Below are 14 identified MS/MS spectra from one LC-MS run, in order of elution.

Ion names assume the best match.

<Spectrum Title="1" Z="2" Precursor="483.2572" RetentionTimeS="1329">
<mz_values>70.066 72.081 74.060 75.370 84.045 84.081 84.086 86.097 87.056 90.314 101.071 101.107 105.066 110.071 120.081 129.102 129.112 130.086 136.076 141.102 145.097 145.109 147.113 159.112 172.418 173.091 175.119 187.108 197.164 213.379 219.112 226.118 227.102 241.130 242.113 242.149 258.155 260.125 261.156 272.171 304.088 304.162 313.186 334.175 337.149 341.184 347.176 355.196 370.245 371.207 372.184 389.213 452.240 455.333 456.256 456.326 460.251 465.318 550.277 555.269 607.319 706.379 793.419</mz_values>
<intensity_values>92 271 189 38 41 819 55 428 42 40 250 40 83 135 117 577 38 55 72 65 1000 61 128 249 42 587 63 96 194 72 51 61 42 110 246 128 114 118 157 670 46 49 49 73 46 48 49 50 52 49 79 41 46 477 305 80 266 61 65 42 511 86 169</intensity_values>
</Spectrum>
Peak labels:
y1 147.113
y2 261.156
y3 389.213
y4 460.251
y5 607.319
y5^2 304.162
y7 793.419
b2 173.091
b3 260.125
y1-H2O 129.102
y1-NH3 130.086
y3-NH3 372.184
b3-H2O 242.113
b4-H2O 341.184
a1 74.060
a2 145.097
int. SVF 334.175
imm(V) 72.081
imm(Q-NH3) 84.045
imm(K-NH3) 84.081
imm(N) 87.056
imm(Q) 101.071
imm(K) 101.107
imm(F) 120.081
Interpretation: TASVFAQNK, probability 99%
Elemental formula: C42H68N12O14; Monoisotopic mass: 964.4978 Da

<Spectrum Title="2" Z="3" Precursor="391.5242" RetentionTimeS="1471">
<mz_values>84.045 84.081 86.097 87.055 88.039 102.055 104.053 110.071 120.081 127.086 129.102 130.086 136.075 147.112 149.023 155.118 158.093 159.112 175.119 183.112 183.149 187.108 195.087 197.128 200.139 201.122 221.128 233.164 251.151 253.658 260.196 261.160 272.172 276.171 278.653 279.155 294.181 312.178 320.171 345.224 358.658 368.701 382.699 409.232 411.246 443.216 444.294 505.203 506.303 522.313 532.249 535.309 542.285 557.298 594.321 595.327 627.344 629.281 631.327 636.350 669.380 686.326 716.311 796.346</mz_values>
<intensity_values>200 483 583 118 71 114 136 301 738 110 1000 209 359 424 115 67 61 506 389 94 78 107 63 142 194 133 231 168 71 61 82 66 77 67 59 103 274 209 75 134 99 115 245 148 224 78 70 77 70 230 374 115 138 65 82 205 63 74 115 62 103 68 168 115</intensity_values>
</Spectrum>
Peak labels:
y1 147.112
y2 294.181
y7 796.346
y1-H2O 129.102
y1-NH3 130.086
y2-H2O 276.171
a2 221.128
imm(K-NH3) 84.081
imm(N) 87.055
imm(D) 88.039
imm(F) 120.081
Interpretation: TFKADSNDFK, probability 90%
Elemental formula: C52H77N13O18; Monoisotopic mass: 1171.5510 Da

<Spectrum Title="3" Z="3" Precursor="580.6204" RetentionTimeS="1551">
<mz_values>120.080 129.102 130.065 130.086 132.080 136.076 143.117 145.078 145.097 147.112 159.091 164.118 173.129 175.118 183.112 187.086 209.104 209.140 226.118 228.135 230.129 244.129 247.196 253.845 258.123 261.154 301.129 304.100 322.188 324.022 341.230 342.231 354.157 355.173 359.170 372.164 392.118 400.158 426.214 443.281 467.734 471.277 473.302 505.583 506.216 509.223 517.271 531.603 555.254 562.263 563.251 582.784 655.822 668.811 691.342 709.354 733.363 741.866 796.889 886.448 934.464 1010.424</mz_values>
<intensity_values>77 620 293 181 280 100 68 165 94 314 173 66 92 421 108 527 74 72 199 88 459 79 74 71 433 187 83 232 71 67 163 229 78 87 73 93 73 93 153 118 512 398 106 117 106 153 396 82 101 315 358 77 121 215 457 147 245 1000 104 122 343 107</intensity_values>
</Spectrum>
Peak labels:
y1 147.112
y2 261.154
y4 473.302
y11^2 655.822
y12^2 691.342
y13^2 741.866
b2 258.123
b3 359.170
y1-H2O 129.102
y1-NH3 130.086
y2-NH3 244.129
y10-NH3^2 582.784
a2 230.129
imm(W) 159.091
Interpretation: AWTAEENRHGDVLNK, probability 90%
Elemental formula: C74H114N24O25; Monoisotopic mass: 1738.8387 Da

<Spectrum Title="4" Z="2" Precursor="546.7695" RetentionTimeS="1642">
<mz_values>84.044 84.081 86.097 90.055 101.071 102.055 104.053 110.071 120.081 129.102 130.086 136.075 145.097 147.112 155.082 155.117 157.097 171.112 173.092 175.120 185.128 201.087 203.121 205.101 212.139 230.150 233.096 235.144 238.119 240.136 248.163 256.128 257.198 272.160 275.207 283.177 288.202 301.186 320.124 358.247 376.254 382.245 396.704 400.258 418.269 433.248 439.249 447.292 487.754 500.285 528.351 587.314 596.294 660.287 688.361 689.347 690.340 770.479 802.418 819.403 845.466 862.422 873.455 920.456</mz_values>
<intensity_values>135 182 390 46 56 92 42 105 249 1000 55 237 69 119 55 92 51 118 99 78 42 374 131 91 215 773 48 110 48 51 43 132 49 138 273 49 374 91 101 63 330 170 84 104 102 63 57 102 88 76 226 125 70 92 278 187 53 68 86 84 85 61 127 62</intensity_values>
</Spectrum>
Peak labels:
y1 175.120
y2 288.202
y4 500.285
y5 587.314
y6 688.361
y7 819.403
y8 920.456
b2 173.092
b2-H2O 155.082
b3-H2O 256.128
a2 145.097
imm(L/I) 86.097
imm(M) 104.053
Interpretation: ATTMTSPDIR, probability 99%
Elemental formula: C44H77N13O17S; Monoisotopic mass: 1091.5281 Da

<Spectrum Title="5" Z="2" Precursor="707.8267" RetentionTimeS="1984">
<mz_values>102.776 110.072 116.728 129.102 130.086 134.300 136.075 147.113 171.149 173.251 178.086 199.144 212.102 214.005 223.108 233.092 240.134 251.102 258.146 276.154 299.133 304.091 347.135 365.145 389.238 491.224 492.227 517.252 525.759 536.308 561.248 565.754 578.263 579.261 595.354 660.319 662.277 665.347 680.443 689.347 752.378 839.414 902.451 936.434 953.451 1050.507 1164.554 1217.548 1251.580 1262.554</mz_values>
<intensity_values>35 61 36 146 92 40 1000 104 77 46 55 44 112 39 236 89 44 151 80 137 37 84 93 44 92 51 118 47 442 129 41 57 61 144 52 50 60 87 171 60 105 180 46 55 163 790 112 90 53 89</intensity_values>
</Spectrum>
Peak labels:
y1 147.113
y2 276.154
y3 389.238
y4 536.308
y5 665.347
y6 752.378
y7 839.414
y8 953.451
y9 1050.507
y9^2 525.759
y10 1164.554
y11 1251.580
b2 251.102
b3 365.145
y1-H2O 129.102
y1-NH3 130.086
y2-H2O 258.146
y8-NH3 936.434
b2-H2O 233.092
b3-H2O 347.135
a2 223.108
int. NP 212.102
int. SNP 299.133
int. PNSSEF 662.277
imm(Y) 136.075
Interpretation: YSNPNSSEFIEK, probability 99%
Elemental formula: C62H91N15O23; Monoisotopic mass: 1413.6412 Da

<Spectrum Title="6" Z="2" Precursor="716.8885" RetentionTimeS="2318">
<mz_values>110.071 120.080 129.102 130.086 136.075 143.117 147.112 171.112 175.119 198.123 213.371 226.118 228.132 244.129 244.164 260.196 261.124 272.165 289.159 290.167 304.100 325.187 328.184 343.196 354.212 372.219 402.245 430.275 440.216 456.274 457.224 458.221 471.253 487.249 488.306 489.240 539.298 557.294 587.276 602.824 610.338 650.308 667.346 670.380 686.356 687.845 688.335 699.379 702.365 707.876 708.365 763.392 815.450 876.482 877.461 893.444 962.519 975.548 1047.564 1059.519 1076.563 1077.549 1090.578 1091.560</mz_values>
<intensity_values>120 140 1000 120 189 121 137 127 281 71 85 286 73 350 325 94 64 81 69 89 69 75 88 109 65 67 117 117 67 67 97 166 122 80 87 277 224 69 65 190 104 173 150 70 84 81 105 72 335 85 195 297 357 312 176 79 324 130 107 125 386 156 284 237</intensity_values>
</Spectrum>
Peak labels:
y1 147.112
y2 244.164
y3 372.219
y4 487.249
y5 650.308
y6 763.392
y7 876.482
y8 975.548
y9 1090.578
y11^2 667.346
b3 343.196
b4 458.221
b5 557.294
b6 670.380
y1-H2O 129.102
y1-NH3 130.086
y3-H2O 354.212
b3-H2O 325.187
b4-H2O 440.216
parent-H2O^2 707.876
parent-NH3^2 708.365
int. DVI 328.184
imm(Y) 136.075
Interpretation: VDKDVILYDQPK, probability 99%
Elemental formula: C65H105N15O21; Monoisotopic mass: 1431.7609 Da

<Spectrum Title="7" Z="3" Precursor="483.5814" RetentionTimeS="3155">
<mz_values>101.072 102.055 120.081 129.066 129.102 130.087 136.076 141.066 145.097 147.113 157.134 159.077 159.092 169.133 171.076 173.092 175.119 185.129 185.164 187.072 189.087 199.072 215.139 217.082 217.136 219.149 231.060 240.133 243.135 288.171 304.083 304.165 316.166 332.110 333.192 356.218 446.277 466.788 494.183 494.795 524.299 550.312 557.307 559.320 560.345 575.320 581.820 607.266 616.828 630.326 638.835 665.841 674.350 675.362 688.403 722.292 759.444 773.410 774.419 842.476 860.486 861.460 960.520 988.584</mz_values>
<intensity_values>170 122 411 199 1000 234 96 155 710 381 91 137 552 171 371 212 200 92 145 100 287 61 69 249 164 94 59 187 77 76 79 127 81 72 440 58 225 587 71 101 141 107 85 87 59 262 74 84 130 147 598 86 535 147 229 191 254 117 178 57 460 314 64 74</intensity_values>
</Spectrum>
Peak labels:
y1 147.113
y2 333.192
y3 446.277
y4 575.320
y5 688.403
y6 759.444
y7 860.486
y8 988.584
y8^2 494.795
y9^2 559.320
y10^2 616.828
y11^2 674.350
b2 217.082
b3 332.110
y1-H2O 129.102
y1-NH3 130.087
y2-NH3 316.166
y4-H2O 557.307
y7-H2O 842.476
y9-H2O^2 550.312
b2-H2O 199.072
a2 189.087
int. LEL 356.218
imm(E) 102.055
imm(W) 159.092
Interpretation: TDDEKTALELWK, probability 99%
Elemental formula: C64H101N15O23; Monoisotopic mass: 1447.7195 Da

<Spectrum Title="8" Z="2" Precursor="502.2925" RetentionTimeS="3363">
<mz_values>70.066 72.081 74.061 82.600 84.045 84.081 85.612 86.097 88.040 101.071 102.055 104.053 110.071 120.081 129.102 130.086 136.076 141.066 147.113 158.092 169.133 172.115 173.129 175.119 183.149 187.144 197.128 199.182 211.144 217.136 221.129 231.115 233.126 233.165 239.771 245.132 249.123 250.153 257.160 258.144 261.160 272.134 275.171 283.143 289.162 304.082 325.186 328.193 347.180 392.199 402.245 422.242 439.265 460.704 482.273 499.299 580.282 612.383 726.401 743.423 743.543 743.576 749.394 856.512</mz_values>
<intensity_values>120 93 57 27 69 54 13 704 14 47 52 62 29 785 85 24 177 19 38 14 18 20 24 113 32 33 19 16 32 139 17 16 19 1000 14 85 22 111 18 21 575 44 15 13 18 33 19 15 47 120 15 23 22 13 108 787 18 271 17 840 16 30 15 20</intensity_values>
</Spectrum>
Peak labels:
y1 175.119
y2 289.162
y3 402.245
y4 499.299
y4^2 250.153
y5 612.383
y6 743.423
y7 856.512
b2 261.160
b3 392.199
y1-NH3 158.092
y2-NH3 272.134
y4-NH3 482.273
y6-NH3 726.401
a2 233.165
int. LP-CO 183.149
int. LP 211.144
int. IM-CO 217.136
int. IM 245.132
int. PIN 325.186
imm(P) 70.066
imm(L/I) 86.097
imm(M) 104.053
imm(F) 120.081
Interpretation: FIMLPINR, probability 99%
Elemental formula: C47H78N12O10S; Monoisotopic mass: 1002.5685 Da

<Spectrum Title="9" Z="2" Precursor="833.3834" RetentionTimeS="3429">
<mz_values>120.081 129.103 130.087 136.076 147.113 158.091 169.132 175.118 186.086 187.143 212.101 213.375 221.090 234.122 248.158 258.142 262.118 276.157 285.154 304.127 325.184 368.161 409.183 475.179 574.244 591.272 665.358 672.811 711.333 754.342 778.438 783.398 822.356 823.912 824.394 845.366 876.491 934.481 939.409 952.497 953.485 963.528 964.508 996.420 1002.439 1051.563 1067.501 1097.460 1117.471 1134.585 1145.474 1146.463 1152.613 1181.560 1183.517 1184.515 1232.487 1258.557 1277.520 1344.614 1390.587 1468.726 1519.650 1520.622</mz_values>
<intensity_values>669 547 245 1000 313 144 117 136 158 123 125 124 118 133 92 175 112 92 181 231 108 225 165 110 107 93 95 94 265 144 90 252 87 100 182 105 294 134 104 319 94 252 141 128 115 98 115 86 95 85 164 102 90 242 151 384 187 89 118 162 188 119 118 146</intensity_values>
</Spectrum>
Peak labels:
y1 147.113
y2 276.157
y7 952.497
y8 1067.501
y9 1181.560
y9^2 591.272
y10 1344.614
y10^2 672.811
y11^2 754.342
b9 1146.463
b10 1277.520
b11 1390.587
b12 1519.650
y1-H2O 129.103
y1-NH3 130.087
y2-H2O 258.142
y7-H2O 934.481
b3-H2O 304.127
parent-H2O^2 824.394
imm(F) 120.081
imm(Y) 136.076
Interpretation: ASYYNDFREMLEK, probability 99%
Elemental formula: C74H108N18O24S; Monoisotopic mass: 1664.7505 Da

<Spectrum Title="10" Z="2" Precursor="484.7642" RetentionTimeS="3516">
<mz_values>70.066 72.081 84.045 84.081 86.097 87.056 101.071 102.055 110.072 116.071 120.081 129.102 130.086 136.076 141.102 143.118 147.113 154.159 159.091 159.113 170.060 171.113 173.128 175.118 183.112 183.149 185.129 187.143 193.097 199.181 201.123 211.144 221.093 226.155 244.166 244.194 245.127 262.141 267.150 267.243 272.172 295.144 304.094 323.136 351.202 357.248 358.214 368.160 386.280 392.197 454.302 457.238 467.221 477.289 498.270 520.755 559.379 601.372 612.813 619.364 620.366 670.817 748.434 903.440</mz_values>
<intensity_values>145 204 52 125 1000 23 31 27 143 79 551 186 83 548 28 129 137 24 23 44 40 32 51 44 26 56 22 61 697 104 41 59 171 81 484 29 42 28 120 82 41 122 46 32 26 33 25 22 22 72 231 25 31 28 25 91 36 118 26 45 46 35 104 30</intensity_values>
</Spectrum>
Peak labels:
y1 147.113
y2 244.166
y3 357.248
y4 454.302
y5 601.372
y6 748.434
b2 221.093
b3 368.160
y1-H2O 129.102
y1-NH3 130.086
y2-H2O 226.155
a2 193.097
int. PL-CO 183.149
int. PL 211.144
int. FP 245.127
int. FF-CO 267.150
int. FF 295.144
int. FPL 358.214
int. FFP 392.197
imm(P) 70.066
imm(K-NH3) 84.081
imm(L/I) 86.097
imm(F) 120.081
imm(Y) 136.076
Interpretation: GYFFPLPK, probability 99%
Elemental formula: C51H69N9O10; Monoisotopic mass: 967.5167 Da

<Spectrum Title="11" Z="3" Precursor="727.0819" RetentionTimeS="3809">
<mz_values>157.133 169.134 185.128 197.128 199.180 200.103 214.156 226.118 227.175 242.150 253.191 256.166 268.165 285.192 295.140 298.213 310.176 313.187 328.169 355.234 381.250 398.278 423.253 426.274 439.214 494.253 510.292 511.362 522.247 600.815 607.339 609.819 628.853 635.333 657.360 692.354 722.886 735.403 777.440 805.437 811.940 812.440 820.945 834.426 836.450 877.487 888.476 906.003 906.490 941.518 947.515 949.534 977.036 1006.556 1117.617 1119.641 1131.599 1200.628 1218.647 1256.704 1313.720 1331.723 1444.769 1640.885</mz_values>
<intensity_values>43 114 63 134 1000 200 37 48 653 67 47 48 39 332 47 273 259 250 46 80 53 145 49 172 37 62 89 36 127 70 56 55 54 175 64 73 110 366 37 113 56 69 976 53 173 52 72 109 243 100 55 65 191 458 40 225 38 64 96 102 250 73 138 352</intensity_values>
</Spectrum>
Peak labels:
y2 310.176
y4 510.292
y6 735.403
y7 836.450
y8 949.534
y9 1006.556
y10 1119.641
y11 1256.704
y11^2 628.853
y12 1313.720
y12^2 657.360
y13 1444.769
y13^2 722.886
y15 1640.885
y15^2 820.945
y16^2 877.487
y17^2 906.003
y18^2 941.518
y19^2 977.036
b2 227.175
b3 298.213
b5 426.274
y15-H2O^2 811.940
a2 199.180
a5 398.278
int. LA-CO 157.133
int. PV-CO 169.134
int. LA 185.128
int. PV 197.128
int. AAG 200.103
int. PQ 226.118
int. AGI 242.150
int. LAA 256.166
int. GIP 268.165
int. LAAG 313.187
int. PVM 328.169
int. MGHL 439.214
int. PVMGH 522.247
int. PVMGHL 635.333
y15-H2O^2+i 812.440
Interpretation: ILAAGIPVMGHLGLTPQSIYK, probability 99%
Elemental formula: C101H167N25O26S; Monoisotopic mass: 2178.2235 Da

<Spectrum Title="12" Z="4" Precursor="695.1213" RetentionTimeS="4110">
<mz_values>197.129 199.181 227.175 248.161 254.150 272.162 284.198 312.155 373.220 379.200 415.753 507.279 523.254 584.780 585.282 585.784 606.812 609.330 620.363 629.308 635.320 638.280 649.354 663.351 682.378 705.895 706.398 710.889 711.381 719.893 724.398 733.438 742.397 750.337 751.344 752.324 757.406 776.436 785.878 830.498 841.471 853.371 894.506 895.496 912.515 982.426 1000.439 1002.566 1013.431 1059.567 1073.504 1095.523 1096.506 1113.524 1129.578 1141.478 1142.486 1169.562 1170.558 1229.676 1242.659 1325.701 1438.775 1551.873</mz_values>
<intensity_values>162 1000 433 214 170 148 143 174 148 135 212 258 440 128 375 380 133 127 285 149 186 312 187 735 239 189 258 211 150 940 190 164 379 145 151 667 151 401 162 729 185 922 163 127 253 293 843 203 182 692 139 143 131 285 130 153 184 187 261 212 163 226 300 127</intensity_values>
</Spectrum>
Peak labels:
y2 248.161
y3 379.200
y5 523.254
y6 638.280
y7 752.324
y8 853.371
y9 1000.439
y10 1113.524
b2 227.175
b13 1438.775
b13^2 719.893
b14 1551.873
b14^2 776.436
y9-H2O 982.426
y10-H2O 1095.523
y10-NH3 1096.506
b12-H2O^2 682.378
b13-H2O^2 710.889
b13-NH3^2 711.381
a2 199.181
int. PV 197.129
int. TGL-H2O 254.150
int. TGL 272.162
int. GLL 284.198
int. PVD 312.155
Interpretation: LLPVDKLEKEDTGLLLFTNDGSMTK, probability 90%
Elemental formula: C123H205N29O41S; Monoisotopic mass: 2776.4568 Da

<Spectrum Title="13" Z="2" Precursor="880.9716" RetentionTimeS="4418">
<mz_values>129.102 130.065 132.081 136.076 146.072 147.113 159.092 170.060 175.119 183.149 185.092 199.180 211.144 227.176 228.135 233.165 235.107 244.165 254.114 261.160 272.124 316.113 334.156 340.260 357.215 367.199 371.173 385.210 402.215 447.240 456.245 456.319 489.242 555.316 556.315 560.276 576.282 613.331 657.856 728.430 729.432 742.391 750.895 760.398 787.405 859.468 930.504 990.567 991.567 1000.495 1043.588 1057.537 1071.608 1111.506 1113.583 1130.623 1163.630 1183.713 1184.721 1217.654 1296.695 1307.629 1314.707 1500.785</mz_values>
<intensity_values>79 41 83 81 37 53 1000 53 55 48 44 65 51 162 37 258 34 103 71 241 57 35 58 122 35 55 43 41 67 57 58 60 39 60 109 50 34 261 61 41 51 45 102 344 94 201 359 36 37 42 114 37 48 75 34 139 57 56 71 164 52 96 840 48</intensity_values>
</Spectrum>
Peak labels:
y1 147.113
y2 244.165
y5 556.315
y6 613.331
y7 760.398
y8 859.468
y9 930.504
y10 1043.588
y11 1130.623
y12 1217.654
y13 1314.707
y13^2 657.856
y14 1500.785
y14^2 750.895
b2 261.160
b3 447.240
y1-H2O 129.102
y7-H2O 742.391
y13-H2O 1296.695
a2 233.165
int. PS 185.092
int. PSS-H2O 254.114
int. PSS 272.124
int. FW 334.156
int. WPS 371.173
int. PSSI 385.210
int. PSSIA 456.245
int. PSSIAV 555.316
imm(W) 159.092
Interpretation: IFWPSSIAVFGPNTPK, probability 99%
Elemental formula: C86H125N19O21; Monoisotopic mass: 1759.9297 Da

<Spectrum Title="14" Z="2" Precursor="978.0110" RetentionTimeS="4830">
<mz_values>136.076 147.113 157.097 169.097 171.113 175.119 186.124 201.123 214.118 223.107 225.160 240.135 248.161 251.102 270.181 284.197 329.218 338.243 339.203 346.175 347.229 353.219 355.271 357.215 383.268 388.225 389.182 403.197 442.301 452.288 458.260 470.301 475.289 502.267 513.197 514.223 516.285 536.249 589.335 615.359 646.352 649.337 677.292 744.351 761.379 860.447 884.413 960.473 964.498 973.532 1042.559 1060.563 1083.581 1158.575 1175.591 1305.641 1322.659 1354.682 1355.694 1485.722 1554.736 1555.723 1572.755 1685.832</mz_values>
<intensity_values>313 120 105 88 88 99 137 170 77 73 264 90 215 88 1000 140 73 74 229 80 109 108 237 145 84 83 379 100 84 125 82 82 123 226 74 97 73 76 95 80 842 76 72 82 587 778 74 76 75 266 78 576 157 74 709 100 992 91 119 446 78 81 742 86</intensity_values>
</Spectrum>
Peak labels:
y1 147.113
y2 248.161
y3 347.229
y4 475.289
y5 589.335
y6 646.352
y7 761.379
y8 860.447
y9 973.532
y10 1060.563
y11 1175.591
y12 1322.659
y13 1485.722
y14 1572.755
y15 1685.832
b2 157.097
b3 270.181
b4 383.268
b5 470.301
y3-H2O 329.218
y4-NH3 458.260
y7-NH3 744.351
y10-H2O 1042.559
y12-NH3 1305.641
y14-H2O 1554.736
y14-NH3 1555.723
b5-H2O 452.288
a4 355.271
a5 442.301
int. GL 171.113
int. LS 201.123
int. SY-CO 223.107
int. SY 251.102
int. GLL 284.197
int. SYFD 513.197
imm(Y) 136.076
Interpretation: VGLLSYFDSIVDGNQVTK, probability 99%
Elemental formula: C88H139N21O29; Monoisotopic mass: 1954.0048 Da

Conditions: Species: Maribacter sp. MAR_2009_72. Cells pelleted, bead-beating lysis, short SDS-PAGE run, in-gel trypsin digestion, C18 desalting; EASY-nLC 1200 with self-packed C18 column, 85 min gradient, Q Exactive HF data-dependent top 15 acquisition, label-free quantification. Peptides were produced with trypsin as the protease. MS/MS on Q Exactive HF, fragmentation by HCD.